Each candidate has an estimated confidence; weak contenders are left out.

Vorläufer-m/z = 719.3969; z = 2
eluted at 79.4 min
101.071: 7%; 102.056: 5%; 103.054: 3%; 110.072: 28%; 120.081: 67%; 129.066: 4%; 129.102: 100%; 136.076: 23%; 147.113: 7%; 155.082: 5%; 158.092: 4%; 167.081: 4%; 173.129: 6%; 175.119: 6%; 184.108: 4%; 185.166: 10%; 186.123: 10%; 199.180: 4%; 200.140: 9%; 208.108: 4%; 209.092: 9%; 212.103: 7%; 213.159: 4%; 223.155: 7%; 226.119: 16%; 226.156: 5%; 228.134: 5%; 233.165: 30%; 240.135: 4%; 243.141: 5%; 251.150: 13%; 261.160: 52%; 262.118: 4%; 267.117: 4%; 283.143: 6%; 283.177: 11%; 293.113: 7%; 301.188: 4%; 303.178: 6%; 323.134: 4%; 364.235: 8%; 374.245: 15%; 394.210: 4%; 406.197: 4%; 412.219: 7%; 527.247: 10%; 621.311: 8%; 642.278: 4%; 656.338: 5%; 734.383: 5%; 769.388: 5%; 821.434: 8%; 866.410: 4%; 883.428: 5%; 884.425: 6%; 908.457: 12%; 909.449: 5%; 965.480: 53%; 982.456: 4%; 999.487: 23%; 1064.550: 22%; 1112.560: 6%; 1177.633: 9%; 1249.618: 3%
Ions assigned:
175.119  y1 +R
303.178  y3 +GA
621.311  y6 +NGF
821.434  y8 +SL
908.457  y9 +S
965.480  y10 +G
1064.550  y11 +V
1177.633  y12 +L
261.160  b2 +LF
374.245  b3 +L
158.092  y1-NH3
233.165  a2
262.118  int(GFG)
120.081  Imm-F
Proposed peptide: LFLVGSSLNGFGAR
Confidence: 99%
Modifications: none
Formula: C66H104N18O18
Explained intensity: 40%
Protein: Poly(A) RNA polymerase GLD2 (Tent2, Q91YI6)
Observed mass: 1436.779 Da

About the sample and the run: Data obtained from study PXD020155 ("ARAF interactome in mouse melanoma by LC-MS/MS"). Taxon: Mus musculus. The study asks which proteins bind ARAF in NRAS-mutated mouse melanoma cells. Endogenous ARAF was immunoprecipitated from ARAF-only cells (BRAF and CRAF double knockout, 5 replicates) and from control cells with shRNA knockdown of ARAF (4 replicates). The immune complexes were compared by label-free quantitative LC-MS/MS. The sample: strain: NRAS-mutated mouse melanoma cells; material: cultured melanoma cells; medium: HAM F-12 with 10% fetal bovine serum; extract: anti-ARAF immunoprecipitation, on-bead tryptic digest. The enzyme used for digestion was trypsin. Instrument and fragmentation method: Q Exactive HF-X, HCD.